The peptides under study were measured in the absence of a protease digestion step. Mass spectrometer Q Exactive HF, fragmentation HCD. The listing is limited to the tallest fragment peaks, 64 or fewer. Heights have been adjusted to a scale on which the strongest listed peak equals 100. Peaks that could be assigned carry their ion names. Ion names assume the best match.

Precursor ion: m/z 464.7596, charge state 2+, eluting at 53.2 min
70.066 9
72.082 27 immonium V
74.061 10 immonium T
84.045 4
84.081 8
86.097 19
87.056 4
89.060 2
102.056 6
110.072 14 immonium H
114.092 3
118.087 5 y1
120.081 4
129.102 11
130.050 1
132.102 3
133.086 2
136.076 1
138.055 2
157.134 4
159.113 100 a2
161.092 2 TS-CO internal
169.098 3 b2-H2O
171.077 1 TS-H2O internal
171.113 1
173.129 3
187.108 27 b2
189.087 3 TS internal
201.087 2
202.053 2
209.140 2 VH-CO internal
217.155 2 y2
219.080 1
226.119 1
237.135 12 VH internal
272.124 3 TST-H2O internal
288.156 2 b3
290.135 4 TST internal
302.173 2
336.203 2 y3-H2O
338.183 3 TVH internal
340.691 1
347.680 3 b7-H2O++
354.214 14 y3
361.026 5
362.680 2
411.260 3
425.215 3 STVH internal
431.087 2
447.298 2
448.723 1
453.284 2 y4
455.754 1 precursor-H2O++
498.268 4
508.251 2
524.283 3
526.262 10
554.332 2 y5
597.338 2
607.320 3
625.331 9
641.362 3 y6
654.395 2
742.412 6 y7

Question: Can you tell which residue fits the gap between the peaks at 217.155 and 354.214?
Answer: Here the gap is 137.059, a match for histidine (H) with its residue mass of 137.059.

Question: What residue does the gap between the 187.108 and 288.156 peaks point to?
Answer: For a gap of 101.048, the match is threonine (T), with residue mass 101.048.

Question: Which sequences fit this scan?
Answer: SVTSTVHVV, 0.99

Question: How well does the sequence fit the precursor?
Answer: +2.3 ppm, based on a calculated m/z of 464.7585.